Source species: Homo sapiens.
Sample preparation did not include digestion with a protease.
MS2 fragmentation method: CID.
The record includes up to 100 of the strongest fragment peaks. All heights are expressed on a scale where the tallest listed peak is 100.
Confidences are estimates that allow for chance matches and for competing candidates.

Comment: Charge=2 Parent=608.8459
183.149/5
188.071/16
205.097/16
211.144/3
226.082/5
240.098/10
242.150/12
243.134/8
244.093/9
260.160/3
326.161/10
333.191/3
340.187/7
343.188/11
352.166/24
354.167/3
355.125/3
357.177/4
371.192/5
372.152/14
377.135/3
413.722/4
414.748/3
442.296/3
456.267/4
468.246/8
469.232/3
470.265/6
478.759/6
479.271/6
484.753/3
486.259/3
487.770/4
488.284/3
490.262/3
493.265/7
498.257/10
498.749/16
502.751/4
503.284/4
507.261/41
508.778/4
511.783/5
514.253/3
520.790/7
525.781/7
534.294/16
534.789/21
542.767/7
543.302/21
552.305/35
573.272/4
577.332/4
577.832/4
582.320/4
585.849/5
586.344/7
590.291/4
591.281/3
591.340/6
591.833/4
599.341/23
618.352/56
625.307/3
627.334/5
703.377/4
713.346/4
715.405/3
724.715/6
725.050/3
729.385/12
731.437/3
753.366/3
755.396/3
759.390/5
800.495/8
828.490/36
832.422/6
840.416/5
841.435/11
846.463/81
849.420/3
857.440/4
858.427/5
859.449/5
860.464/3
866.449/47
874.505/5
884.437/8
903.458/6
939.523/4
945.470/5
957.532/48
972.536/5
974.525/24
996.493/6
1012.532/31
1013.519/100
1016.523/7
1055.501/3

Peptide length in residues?
It has 9 residues.

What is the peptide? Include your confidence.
{"WRFKPIEQL": "99%"}

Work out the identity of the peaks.
y2	260.160
y5	599.341
y7	874.505
b2	343.188
b3	490.262
b4	618.352
b5	715.405
b6	828.490
b6^2+	414.748
b7	957.532
b7^2+	479.271
b8^2+	543.302
y2-H2O	242.150
y2-NH3	243.134
y3-H2O	371.192
y5-NH3	582.320
b2-NH3	326.161
b7-H2O	939.523
b7-H2O^2+	470.265
b8-H2O^2+	534.294
b8-NH3^2+	534.789
a6	800.495
int PIE	340.187
int PIEQ	468.246
Apparently also in the isolation window: NEQPRQLFW, charge 2, m/z 609.31; its peaks: y1 205.097, b2 244.093, y2 352.166, b3 372.152, b5 625.307, b6 753.366, y6 846.463, b7 866.449, y7 974.525, b8 1013.519